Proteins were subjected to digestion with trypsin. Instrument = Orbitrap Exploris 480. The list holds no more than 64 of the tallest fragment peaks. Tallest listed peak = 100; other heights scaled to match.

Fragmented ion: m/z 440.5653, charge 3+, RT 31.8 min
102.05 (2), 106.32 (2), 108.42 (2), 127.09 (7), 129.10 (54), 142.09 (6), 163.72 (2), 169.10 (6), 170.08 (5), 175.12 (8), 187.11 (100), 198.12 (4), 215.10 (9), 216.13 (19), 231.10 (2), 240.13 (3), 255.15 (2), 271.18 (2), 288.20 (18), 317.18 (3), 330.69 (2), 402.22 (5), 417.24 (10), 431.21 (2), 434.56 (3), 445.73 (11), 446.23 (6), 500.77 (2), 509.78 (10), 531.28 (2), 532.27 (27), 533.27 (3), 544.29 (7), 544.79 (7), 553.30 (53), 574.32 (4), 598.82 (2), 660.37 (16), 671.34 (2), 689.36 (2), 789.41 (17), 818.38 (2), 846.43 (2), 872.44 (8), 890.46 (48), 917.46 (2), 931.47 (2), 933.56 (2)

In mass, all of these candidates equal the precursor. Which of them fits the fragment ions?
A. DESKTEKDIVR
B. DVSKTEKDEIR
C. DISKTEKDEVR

Chosen: B (DVSKTEKDEIR).

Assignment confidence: confident, 99%
What each peak is: y1 +R (175.12); y2 +I (288.20); y3 +E (417.24); y4 +D (532.27); y5 +K (660.37); y5++ (330.69); y6 +E (789.41); y7 +T (890.46); y7++ (445.73); y8++ +K (509.78); y9++ +S (553.30); y10+++ +V (402.22); b2 +DV (215.10); b5 +SKT (531.28); y2-NH3 (271.18); y7-H2O (872.44); y8-H2O++ (500.77); y9-H2O++ (544.29); y9-NH3++ (544.79); a2 (187.11); p-H2O+++ (434.56); internal SK-H2O (198.12); internal SK (216.13); internal TE (231.10); internal SKT (317.18); internal SKTE (446.23); imm E (102.05)